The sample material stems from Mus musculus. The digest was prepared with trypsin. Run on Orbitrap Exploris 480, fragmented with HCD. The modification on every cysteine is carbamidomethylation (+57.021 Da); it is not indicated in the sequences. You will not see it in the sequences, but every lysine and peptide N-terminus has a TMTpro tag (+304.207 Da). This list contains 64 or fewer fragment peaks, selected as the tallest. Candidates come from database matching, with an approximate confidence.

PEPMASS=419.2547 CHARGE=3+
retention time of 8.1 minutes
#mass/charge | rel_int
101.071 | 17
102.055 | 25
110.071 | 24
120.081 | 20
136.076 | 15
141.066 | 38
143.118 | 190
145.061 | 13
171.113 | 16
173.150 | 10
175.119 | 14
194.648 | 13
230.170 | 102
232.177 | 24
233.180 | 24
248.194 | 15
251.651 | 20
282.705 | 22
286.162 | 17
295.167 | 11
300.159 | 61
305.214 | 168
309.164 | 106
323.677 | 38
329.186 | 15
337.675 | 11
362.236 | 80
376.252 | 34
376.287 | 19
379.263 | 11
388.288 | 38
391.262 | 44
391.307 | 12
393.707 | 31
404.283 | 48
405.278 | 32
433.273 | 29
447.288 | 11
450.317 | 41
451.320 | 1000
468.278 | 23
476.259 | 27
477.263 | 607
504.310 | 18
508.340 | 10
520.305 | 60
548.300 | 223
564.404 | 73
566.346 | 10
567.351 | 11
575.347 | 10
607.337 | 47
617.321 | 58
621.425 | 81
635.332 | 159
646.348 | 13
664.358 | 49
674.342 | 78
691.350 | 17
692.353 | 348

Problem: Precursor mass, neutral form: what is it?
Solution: Using (m/z − 1.00728) × 3, the mass is 1254.742 Da.

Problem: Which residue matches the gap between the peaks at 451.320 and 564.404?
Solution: Gap: 113.084 | Match: leucine or isoleucine (L/I) | Residue mass: 113.084

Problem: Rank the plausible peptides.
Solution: GDASGLK
Probability: 0.98

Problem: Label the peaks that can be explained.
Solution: int GL-CO (143.118) | int SG (145.061) | int GL (171.113) | y2^2+ (282.705) | tag ion (305.214) | b1 (362.236) | y1 (451.320) | b2 (477.263) | a3 (520.305) | b3 (548.300) | y2 (564.404) | a4 (607.337) | b4-H2O (617.321) | y3 (621.425) | b4 (635.332) | a5 (664.358) | b5-H2O (674.342) | b5 (692.353)

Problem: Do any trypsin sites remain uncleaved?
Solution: There are none.

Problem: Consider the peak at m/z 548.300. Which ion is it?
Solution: m/z 548.300 corresponds to b3, i.e. the first 3 residues (GDA), charge 1+.

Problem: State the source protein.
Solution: Mitochondrial import receptor subunit TOM70 (Tomm70, Q9CZW5), residues 75 to 81 (not unique: other genes encoding it, 1).

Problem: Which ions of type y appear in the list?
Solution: y1, y2 and y3.